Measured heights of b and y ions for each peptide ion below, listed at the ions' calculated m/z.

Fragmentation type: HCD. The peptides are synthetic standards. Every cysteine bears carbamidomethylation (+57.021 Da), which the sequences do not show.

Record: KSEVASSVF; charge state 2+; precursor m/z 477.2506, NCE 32
[166.086, 100] y1
[216.134, 2] b2
[258.145, 4] b5++
[265.155, 6] y2
[345.177, 4] b3
[444.245, 12] b4
[515.282, 9] b5
[602.314, 6] b6
[689.346, 31] b7
[788.415, 15] b8

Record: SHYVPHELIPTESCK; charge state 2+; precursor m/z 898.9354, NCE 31
[225.098, 55] b2
[307.143, 3] y2
[388.162, 100] b3
[394.175, 11] y3
[487.230, 29] b4
[607.298, 4] y10++
[655.824, 4] y11++
[721.319, 75] y6
[786.890, 3] y13++
[834.403, 9] y7
[850.384, 3] b7
[947.487, 4] y8
[963.468, 4] b8
[1076.529, 23] y9
[1213.588, 4] y10
[1310.641, 66] y11
[1409.709, 10] y12

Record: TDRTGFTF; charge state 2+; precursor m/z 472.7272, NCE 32
[166.086, 92] y1
[217.082, 3] b2
[267.134, 35] y2
[373.183, 11] b3
[390.188, 6] b7++
[531.252, 25] b5
[678.321, 100] b6
[728.373, 5] y6
[779.368, 56] b7
[843.400, 6] y7

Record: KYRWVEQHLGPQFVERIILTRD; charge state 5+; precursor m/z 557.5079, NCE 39
[134.045, 21] y1
[290.146, 7] y2
[391.194, 9] y3
[431.732, 8] b6++
[443.777, 23] y7++
[495.761, 9] b7++
[496.284, 14] y12+++
[504.278, 23] y4
[508.298, 26] y8++
[557.833, 66] y9++
[564.291, 53] b8++
[617.362, 16] y5
[631.367, 100] y10++
[634.346, 5] b4
[649.344, 15] b10++
[685.362, 5] b16+++
[695.396, 45] y11++
[697.870, 6] b11++
[730.446, 17] y6
[733.414, 5] b5
[743.922, 43] y12++
[772.433, 91] y13++
[828.975, 22] y14++
[835.434, 5] b13++
[897.505, 5] y15++
[990.516, 15] b7

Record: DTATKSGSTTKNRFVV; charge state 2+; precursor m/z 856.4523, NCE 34
[217.082, 100] b2
[288.119, 49] b3
[389.167, 59] b4
[520.324, 27] y4
[598.325, 20] y11++
[604.294, 29] b6
[634.367, 54] y5
[662.373, 46] y12++
[712.896, 20] y13++
[762.462, 41] y6
[797.913, 17] b15++
[863.510, 37] y7

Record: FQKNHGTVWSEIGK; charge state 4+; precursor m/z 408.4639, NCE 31
[147.113, 30] y1
[159.113, 3] y3++
[204.134, 100] y2
[267.150, 1] y5++
[276.134, 28] b2
[317.218, 57] y3
[356.680, 4] b6++
[407.204, 12] b7++
[446.261, 20] y4
[456.738, 18] b8++
[495.581, 1] b13+++
[518.272, 3] b4
[533.293, 39] y5
[549.778, 3] b9++
[593.294, 4] b10++
[655.331, 1] b5
[719.372, 4] y6
[813.400, 4] b7
[912.469, 6] b8

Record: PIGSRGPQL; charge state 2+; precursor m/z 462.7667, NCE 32
[132.102, 3] y1
[211.144, 8] b2
[357.213, 2] y3
[397.219, 5] b8++
[414.235, 3] y4
[568.320, 1] b6
[570.336, 1] y5
[657.368, 4] y6
[714.389, 100] y7
[793.432, 3] b8
[827.473, 43] y8

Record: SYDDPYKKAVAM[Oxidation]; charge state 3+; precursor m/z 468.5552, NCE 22
[166.053, 4] y1
[237.090, 2] y2
[251.103, 11] b2
[366.130, 2] b3
[462.255, 32] y8++
[481.157, 4] b4
[519.768, 5] y9++
[577.282, 100] y10++
[619.806, 1] b11++
[658.813, 27] y11++
[663.386, 1] y6

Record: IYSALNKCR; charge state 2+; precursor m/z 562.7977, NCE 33
[175.119, 25] y1
[277.155, 21] b2
[335.150, 5] y2
[345.689, 4] y5++
[364.187, 9] b3
[381.208, 7] y6++
[424.724, 41] y7++
[435.224, 5] b4
[463.245, 8] y3
[506.256, 65] y8++
[577.287, 29] y4
[690.372, 42] y5
[761.409, 21] y6
[848.441, 100] y7
[1011.504, 30] y8

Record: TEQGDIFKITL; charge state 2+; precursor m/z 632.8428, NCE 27
[132.102, 27] y1
[231.098, 93] b2
[233.150, 100] y2
[346.234, 8] y3
[359.156, 26] b3
[416.178, 7] b4
[460.230, 5] b8++
[474.329, 31] y4
[516.772, 9] b9++
[517.798, 36] y9++
[531.205, 16] b5
[582.319, 2] y10++
[621.397, 46] y5
[644.289, 18] b6
[734.481, 15] y6
[791.357, 16] b7
[849.508, 11] y7
[906.529, 47] y8
[919.452, 19] b8
[1032.536, 52] b9
[1034.588, 35] y9
[1133.584, 11] b10
[1163.631, 1] y10

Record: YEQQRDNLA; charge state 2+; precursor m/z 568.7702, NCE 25
[203.139, 20] y2
[293.113, 61] b2
[421.172, 14] b3
[422.717, 23] y7++
[467.704, 70] b7++
[487.239, 6] y8++
[524.246, 99] b8++
[549.230, 3] b4
[588.310, 20] y5
[705.331, 14] b5
[716.369, 36] y6
[820.358, 9] b6
[844.427, 100] y7
[934.401, 78] b7
[973.470, 26] y8
[1047.485, 2] b8

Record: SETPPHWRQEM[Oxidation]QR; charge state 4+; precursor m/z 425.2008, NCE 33
[175.119, 8] y1
[217.082, 24] b2
[303.178, 2] y2
[396.189, 15] y8+++
[428.540, 20] y9+++
[432.211, 5] y6++
[450.213, 2] y3
[460.891, 39] y10+++
[494.574, 2] y11+++
[525.251, 23] y7++
[593.780, 24] y8++
[642.307, 100] y9++
[690.833, 18] y10++
[707.314, 1] y5